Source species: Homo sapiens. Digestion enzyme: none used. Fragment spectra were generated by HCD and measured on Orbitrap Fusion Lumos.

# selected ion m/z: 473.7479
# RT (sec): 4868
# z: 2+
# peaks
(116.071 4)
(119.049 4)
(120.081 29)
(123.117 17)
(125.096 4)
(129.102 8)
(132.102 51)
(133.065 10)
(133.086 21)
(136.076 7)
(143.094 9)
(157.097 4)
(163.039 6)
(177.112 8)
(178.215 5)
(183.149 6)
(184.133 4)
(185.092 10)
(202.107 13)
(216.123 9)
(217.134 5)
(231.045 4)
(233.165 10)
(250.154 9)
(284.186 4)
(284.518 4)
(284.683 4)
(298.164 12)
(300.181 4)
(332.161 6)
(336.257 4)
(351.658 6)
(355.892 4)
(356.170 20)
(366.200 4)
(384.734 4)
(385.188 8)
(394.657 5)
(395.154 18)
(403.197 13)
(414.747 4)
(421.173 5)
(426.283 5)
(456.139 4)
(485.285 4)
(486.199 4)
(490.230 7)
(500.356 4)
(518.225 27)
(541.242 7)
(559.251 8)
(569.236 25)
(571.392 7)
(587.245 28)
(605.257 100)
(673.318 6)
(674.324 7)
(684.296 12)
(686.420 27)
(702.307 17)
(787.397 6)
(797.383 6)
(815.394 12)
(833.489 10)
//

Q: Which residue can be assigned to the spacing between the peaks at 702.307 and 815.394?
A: Difference 113.087, in line with leucine or isoleucine (L/I) (residue mass 113.084).

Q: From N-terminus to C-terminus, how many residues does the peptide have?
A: The peptide has 9 residues.

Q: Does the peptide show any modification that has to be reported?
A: No modifications to list.

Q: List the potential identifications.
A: SPFGTDPLL, very high, 98%

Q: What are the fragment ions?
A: y1 132.102 | b2 185.092 | b3 332.161 | b5 490.230 | b6 605.257 | b7 702.307 | b8 815.394 | b6-H2O 587.245 | b7-H2O 684.296 | b8-H2O 797.383 | a2 157.097 | a8 787.397 | internal-PFGT 403.197 | internal-FGTD 421.173 | internal-PFGTD 518.225 | F immonium 120.081